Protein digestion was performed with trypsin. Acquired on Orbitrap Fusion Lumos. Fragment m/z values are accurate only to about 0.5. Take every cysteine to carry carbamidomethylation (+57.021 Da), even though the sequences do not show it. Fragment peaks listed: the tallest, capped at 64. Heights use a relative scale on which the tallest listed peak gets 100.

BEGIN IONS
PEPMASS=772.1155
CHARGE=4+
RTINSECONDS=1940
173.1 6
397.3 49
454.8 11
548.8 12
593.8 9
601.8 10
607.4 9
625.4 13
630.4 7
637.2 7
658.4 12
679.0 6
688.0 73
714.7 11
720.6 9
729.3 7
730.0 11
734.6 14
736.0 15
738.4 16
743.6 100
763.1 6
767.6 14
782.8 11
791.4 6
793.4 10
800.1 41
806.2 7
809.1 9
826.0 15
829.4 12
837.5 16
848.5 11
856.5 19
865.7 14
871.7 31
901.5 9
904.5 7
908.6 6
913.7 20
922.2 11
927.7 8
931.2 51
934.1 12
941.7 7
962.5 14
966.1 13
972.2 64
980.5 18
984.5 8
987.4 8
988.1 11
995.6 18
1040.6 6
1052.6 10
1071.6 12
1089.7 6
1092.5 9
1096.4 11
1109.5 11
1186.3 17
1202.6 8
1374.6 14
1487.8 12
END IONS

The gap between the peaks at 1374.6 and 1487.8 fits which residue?
The peaks are 113.2 apart, matching leucine or isoleucine (L/I) with residue mass 113.1.

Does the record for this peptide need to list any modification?
Negative.

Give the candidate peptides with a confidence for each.
TADWHEREAYDLIGIEYDDHPDLRR (confidence 0.99)

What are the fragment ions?
b2 = 173.1 | y6^2 = 397.3 | y7^2 = 454.8 | b9^2 = 548.8 | y9^2 = 593.8 | b10^2 = 630.4 | y10^2 or y16-H2O^3 = 658.4 | b11^2 or y17^3 = 688.0 | y12-H2O^2 = 734.6 | y12^2 = 743.6 | y19^3 = 782.8 | y6 = 793.4 | y13^2 = 800.1 | y20^3 = 826.0 | b14^2 = 829.4 | y14^2 = 856.5 | y21^3 = 871.7 | y7 = 908.6 | b16-H2O^2 = 941.7 | y23^3 = 972.2 | y16^2 or y24^3 = 995.6 | b18^2 = 1089.7 | b9 = 1096.4 | b11 = 1374.6 | b12 = 1487.8

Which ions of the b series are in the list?
b2, b9, b10, b11, b12, b14 and b18.

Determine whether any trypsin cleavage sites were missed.
missed=2; after R7 and R24.

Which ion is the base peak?
The ion y12^2 accounts for m/z 743.6: the last 12 residues (GIEYDDHPDLRR), charge 2+.

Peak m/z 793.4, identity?
The signal at m/z 793.4 is annotated y6: the last 6 residues (HPDLRR), charge 1+.